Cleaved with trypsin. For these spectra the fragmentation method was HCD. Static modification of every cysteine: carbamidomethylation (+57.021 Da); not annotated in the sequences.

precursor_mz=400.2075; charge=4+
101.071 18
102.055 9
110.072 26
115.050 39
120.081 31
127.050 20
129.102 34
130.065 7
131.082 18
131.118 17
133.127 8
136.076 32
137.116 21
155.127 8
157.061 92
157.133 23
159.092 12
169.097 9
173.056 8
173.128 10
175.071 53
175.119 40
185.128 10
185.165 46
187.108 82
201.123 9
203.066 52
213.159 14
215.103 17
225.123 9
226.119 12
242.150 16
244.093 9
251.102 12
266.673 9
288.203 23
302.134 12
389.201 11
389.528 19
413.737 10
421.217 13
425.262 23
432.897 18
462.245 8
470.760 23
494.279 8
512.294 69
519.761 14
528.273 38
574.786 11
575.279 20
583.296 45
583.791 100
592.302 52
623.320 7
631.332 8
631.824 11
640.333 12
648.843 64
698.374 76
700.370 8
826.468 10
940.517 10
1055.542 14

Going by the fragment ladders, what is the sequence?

The neutral mass is 1596.801 Da for the 4+ precursor at m/z 400.2075.

y series, C-terminal end first, starting from the mass of water plus a proton (19.018):
y1 175.119: +156.101 = R
y2 288.203: +113.084 = L/I
y3 425.262: +137.059 = H
y4 512.294: +87.032 = S
y5 698.374: +186.080 = W
y6 826.468: +128.094 = K
y7 940.517: +114.049 = N
y8 1055.542: +115.025 = D
Subtracting the last y ion from MH+: 542.27 = an unresolved gap

b ions: N-terminus first, starting mass one proton (1.007):
b2 203.066: +202.059 = a gap (could be A + M, or D + S, in either order)
b3 302.134: +99.068 = V

Joining the ladders at b 302.134 and y 1055.542: 241.14 = a gap (could be L/I + Q, in either order)

So far the sequence reads <202.059>V<241.14>DNKWSHLR, with masses in place of the unread parts. Any L could be I.

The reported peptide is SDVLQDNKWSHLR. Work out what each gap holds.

SD weighs 202.059, for the gap of 202.059.
LQ weighs 241.143, for the gap of 241.14.
Whole peptide: calculated 1596.801 Da, measured 1596.801.

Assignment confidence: confident
Marked peaks:
175.119,y1
288.203,y2
425.262,y3
512.294,y4
698.374,y5
826.468,y6
413.737,y6 2+
940.517,y7
470.760,y7 2+
1055.542,y8
528.273,y8 2+
592.302,y9 2+
648.843,y10 2+
432.897,y10 3+
203.066,b2
302.134,b3
494.279,y4-H2O
462.245,y7-NH3 2+
519.761,y8-NH3 2+
583.296,y9-H2O 2+
583.791,y9-NH3 2+
640.333,y10-NH3 2+
175.071,a2
185.165,int(VL-CO)
187.108,int(DV-CO)
213.159,int(VL)
215.103,int(DV)
242.150,int(LQ)
244.093,int(QD)
101.071,imm(Q)
110.072,imm(H)
159.092,imm(W)